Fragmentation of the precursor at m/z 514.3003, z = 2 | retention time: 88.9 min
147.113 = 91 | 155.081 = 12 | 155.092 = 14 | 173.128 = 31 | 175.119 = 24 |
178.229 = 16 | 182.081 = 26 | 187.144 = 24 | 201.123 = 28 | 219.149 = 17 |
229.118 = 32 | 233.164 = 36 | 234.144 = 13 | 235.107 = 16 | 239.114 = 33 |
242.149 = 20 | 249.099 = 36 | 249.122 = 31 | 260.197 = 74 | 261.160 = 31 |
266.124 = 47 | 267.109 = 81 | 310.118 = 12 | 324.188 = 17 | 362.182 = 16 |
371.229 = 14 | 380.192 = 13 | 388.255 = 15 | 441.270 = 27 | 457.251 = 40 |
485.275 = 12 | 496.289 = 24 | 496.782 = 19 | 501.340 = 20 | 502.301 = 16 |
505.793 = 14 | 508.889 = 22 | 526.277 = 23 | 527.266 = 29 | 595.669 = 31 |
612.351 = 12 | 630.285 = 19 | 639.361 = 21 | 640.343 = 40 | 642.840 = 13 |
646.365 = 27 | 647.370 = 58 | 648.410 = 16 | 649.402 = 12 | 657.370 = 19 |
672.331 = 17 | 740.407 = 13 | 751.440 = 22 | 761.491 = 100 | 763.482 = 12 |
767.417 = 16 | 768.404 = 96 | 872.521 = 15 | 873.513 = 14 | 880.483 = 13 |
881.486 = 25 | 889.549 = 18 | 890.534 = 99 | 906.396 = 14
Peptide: HQ(deam)LFLQLK, probability 0.99
Mods: deamidation on Q2; Calculated mass: 1026.5862 Da; Bond coverage: 7 of 7; Observed mass: 1026.586 Da; Order not fixed by the main ion series: none
Peak identities:
y1	147.113
int LF-CO	233.164
a2	239.114
int LQ	242.149
b2-H2O	249.099
y2	260.197
int LF	261.160
b2	267.109
b3-H2O	362.182
y3-NH3	371.229
b3	380.192
y3	388.255
y4	501.340
int LFLQ	502.301
b4	527.266
a5	612.351
b5	640.343
y5	648.410
a6	740.407
y6	761.491
b6	768.404
y7-NH3	873.513
b7	881.486
y7	890.534

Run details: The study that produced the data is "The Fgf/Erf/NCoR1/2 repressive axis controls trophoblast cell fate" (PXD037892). The sample analysed here came from Mus musculus. The sample: strain: TSGFP trophoblast stem cell line; material: trophoblast stem cells; genotype: Tbl1x-3xFlag overexpression; treatment: PD0325901; dose: 3 µM; extract: anti-FLAG co-immunoprecipitation of nuclear extract, on-bead digest; method: Orbitrap Fusion Lumos. Digestion: trypsin. The technique used to fragment the peptides was HCD.